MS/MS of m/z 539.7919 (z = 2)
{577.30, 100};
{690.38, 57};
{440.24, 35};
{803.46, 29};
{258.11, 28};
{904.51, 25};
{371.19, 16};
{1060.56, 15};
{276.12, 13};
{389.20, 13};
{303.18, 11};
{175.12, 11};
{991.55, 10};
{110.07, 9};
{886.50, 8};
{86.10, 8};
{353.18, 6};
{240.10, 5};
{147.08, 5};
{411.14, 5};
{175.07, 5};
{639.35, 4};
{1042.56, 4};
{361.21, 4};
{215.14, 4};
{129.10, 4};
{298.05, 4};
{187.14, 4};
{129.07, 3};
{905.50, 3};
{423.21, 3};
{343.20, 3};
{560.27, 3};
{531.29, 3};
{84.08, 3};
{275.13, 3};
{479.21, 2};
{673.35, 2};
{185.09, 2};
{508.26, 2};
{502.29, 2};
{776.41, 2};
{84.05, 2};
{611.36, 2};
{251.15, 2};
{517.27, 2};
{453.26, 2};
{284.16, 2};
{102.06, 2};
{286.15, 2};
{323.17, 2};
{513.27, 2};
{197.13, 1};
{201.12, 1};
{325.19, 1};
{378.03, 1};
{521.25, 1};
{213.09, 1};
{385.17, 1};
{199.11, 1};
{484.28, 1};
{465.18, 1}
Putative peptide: SSTLIHHQR, probability 0.99
Modifications: none; Precursor error: +1.2 ppm; Share of listed intensity explained: 83%; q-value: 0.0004; Protein: Zinc finger protein 3 (ZNF3, P17036); Position in protein: 324-332; Residues whose order the peaks leave open: none
Fragment ions:
- 175.12: y1
- 303.18: y2
- 440.24: y3
- 577.30: y4
- 690.38: y5
- 803.46: y6
- 904.51: y7
- 991.55: y8
- 175.07: b2
- 276.12: b3
- 389.20: b4
- 502.29: b5
- 639.35: b6
- 776.41: b7
- 286.15: y2-NH3
- 423.21: y3-NH3
- 560.27: y4-NH3
- 673.35: y5-NH3
- 886.50: y7-H2O
- 258.11: b3-H2O
- 371.19: b4-H2O
- 484.28: b5-H2O
- 147.08: a2
- 361.21: a4
- 611.36: a6
- 187.14: int TL-CO
- 197.13: int TL-H2O
- 215.14: int TL
- 251.15: int IH
- 275.13: int HH
- 84.05: Q-NH3 immonium
- 86.10: L/I immonium
- 110.07: H immonium

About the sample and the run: Biological source: Homo sapiens. Sample details: extract: MHC class I immunoprecipitated peptides. No protease was used to prepare these peptides. Spectra were acquired on orbitrap.